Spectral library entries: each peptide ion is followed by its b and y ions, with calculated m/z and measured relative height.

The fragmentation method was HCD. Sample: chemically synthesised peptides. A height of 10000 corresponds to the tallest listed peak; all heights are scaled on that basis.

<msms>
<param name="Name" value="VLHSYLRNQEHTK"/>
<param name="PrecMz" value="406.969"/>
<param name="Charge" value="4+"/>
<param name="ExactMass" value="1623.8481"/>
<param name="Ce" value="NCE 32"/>
<mz>147.113 213.160 248.160 350.219 385.219 459.906 471.573 509.267 513.278 594.810 620.825 638.326 706.855</mz>
<h>2367 647 2217 560 955 1305 10000 2006 2164 1044 426 6353 537</h>
<label>"y1" "b2" "y2" "b3" "y3" "b11+++" "y11+++" "y12+++" "y8++" "y9++" "b10++" "y10++" "y11++"</label>
</msms>

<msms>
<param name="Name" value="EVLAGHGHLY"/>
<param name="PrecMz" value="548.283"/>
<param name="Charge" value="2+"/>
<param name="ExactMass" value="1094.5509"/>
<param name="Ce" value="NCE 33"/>
<mz>182.081 229.118 295.165 313.656 342.167 342.202 377.685 401.204 432.224 434.227 457.746 483.761 489.246 626.305 683.326 754.363 801.400 867.447 966.516</mz>
<h>10000 9248 2598 826 851 1761 2280 1389 3276 4790 1237 1182 2820 2452 6440 8711 3313 8633 733</h>
<label>"y1" "b2" "y2" "y5++" "y6++" "b3" "y7++" "b8++" "y3" "y8++" "b9++" "y9++" "y4" "y5" "y6" "y7" "b8" "y8" "y9"</label>
</msms>

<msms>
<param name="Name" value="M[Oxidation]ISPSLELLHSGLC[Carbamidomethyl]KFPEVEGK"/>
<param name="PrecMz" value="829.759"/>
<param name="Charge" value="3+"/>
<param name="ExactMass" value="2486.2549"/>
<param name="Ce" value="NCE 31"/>
<mz>147.113 204.134 261.127 333.177 348.159 432.245 532.244 547.271 561.288 632.324 658.341 675.840 744.369 774.370 800.911 805.409 857.453 915.468 921.975 933.504 978.517 1022.033 1070.559 1093.535 1114.075 1170.617 1206.619 1263.640 1350.672 1487.731 1600.815</mz>
<h>513 1539 10000 1436 7788 1433 173 231 236 291 4575 582 1382 259 620 1790 970 283 1356 618 942 1310 9907 875 8037 526 314 756 1487 1223 474</h>
<label>"y1" "y2" "b2" "y3" "b3" "y4" "b5" "y9++" "y5" "y11++" "y6" "y12++" "y13++" "b7" "y14++" "y7" "y15++" "b16++" "y16++" "y8" "y17++" "y18++" "y19++" "y9" "y20++" "y21++" "y10" "y11" "y12" "y13" "y14"</label>
</msms>

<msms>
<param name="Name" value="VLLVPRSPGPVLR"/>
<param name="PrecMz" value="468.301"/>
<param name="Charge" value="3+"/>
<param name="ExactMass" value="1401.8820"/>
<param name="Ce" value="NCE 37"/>
<mz>175.119 213.160 242.666 271.176 288.203 319.703 326.244 387.271 441.269 484.324 489.796 539.330 541.346 595.872 638.398 652.414 725.430 978.584 1016.625</mz>
<h>2395 2678 84 429 218 46 366 68 213 230 5269 3135 220 10000 1525 2496 1497 102 302</h>
<label>"y1" "b2" "y4++" "y5++" "y2" "y6++" "b3" "y3" "y8++" "y4" "y9++" "y10++" "y5" "y11++" "y6" "y12++" "y7" "y9" "b10"</label>
</msms>